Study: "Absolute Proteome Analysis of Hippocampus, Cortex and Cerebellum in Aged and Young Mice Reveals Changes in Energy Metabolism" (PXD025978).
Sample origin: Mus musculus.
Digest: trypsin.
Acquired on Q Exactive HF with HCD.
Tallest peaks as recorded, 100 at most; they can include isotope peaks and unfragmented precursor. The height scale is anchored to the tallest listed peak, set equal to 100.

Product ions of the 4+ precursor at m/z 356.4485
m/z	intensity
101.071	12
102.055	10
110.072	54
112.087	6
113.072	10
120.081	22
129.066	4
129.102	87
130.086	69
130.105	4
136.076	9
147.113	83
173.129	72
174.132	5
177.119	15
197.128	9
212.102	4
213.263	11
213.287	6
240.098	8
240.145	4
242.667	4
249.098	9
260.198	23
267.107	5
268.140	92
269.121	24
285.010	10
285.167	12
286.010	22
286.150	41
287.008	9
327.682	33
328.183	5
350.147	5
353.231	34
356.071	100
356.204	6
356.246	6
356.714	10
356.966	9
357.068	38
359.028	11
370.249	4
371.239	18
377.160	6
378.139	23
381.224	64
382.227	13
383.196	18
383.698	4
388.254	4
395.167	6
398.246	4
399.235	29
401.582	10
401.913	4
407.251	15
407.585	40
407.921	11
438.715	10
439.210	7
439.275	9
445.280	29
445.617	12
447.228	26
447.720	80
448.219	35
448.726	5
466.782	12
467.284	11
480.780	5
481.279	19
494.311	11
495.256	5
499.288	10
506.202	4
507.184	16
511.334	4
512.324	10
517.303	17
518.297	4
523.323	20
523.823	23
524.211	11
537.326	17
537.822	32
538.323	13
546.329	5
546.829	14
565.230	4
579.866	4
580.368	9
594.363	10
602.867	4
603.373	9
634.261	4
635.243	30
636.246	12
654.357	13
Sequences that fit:
* ERILQEHEQIK [99%]
Chemical formula: C61H103N19O20
Mass error: +1.6 ppm
Intensity explained: 50%
Backbone bonds with an ion: 8 of 10
Protein match: Eukaryotic translation initiation factor 3 subunit A (Eif3a, P23116)
Species: Mus musculus
What each peak is:
101.07 imm. Q
102.06 a(1)
110.07 imm. H
112.09 imm. R-NH3
129.10 y(1)-H2O
130.09 y(1)-NH3
130.11 y(1)-H2O isotope
147.11 y(1)
249.10 int EH-H2O
260.20 y(2)
267.11 int EH
268.14 b(2)-H2O
269.12 b(2)-NH3
286.15 b(2)
327.68 y(5)²⁺
328.18 y(5)²⁺ isotope
371.24 a(3)
377.16 int QEH-H2O
381.22 b(3)-H2O
382.23 b(3)-H2O isotope
383.20 y(6)-H2O²⁺
383.70 y(6)-H2O²⁺ isotope
388.25 y(3)
395.17 int QEH
399.24 b(3)
447.23 y(7)-H2O²⁺
447.72 y(7)-NH3²⁺
448.22 y(7)-NH3²⁺ isotope
494.31 b(4)-H2O
499.29 y(4)-H2O
511.33 int RILQ
512.32 b(4)
517.30 y(4)
524.21 int QEHE
654.36 y(5)